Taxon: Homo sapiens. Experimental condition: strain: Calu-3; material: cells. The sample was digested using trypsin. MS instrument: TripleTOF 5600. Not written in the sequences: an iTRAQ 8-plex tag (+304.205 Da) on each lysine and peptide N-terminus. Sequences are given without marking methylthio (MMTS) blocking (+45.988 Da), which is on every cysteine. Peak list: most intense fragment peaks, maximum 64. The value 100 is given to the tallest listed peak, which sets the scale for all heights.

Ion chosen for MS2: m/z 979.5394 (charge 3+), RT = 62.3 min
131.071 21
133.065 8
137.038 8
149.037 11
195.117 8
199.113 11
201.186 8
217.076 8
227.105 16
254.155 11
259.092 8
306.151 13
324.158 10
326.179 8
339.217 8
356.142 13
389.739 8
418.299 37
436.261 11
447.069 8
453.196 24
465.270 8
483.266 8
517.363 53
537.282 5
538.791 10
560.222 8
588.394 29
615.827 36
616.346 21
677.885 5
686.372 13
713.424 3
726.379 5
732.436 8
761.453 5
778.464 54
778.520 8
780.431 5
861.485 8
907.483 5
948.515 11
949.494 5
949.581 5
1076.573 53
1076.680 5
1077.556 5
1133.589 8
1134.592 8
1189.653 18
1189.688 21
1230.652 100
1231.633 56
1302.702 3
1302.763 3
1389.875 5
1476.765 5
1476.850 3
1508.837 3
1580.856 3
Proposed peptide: LVAGSTDQLLSAFVPPEEPPLQPAR (confident)
Error: +0.1 ppm
Intensity explained: 55%
Bond coverage: 12 of 24
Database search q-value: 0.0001
Precursor neutral mass: 2935.596 Da
Order not fixed by the main ion series: G4-D7, S11-A12, F13-V14, P16-E17, P19-R25
Fragment matches:
131.071 21 unassigned
133.065 8 unassigned
137.038 8 unassigned
149.037 11 unassigned
195.117 8 unassigned
199.113 11 unassigned
201.186 8 unassigned
217.076 8 unassigned
227.105 16 unassigned
254.155 11 unassigned
259.092 8 internal EE
306.151 13 unassigned
324.158 10 unassigned
326.179 8 y3-NH3
339.217 8 unassigned
356.142 13 internal PEE
389.739 8 y7^2+
418.299 37 b1
436.261 11 unassigned
447.069 8 unassigned
453.196 24 internal PPEE
465.270 8 unassigned
483.266 8 unassigned
517.363 53 b2
537.282 5 unassigned
538.791 10 unassigned
560.222 8 unassigned
588.394 29 b3
615.827 36 y11^2+
616.346 21 unassigned
677.885 5 unassigned
686.372 13 unassigned
713.424 3 unassigned
726.379 5 unassigned
732.436 8 unassigned
761.453 5 unassigned
778.464 54 y7
778.520 8 unassigned
780.431 5 unassigned
861.485 8 unassigned
907.483 5 y8
948.515 11 b7
949.494 5 unassigned
949.581 5 unassigned
1076.573 53 b8
1076.680 5 unassigned
1077.556 5 unassigned
1133.589 8 y10
1134.592 8 y10 M+1
1189.653 18 unassigned
1189.688 21 b9
1230.652 100 y11
1231.633 56 unassigned
1302.702 3 unassigned
1302.763 3 b10
1389.875 5 unassigned
1476.765 5 y13
1476.850 3 unassigned
1508.837 3 unassigned
1580.856 3 unassigned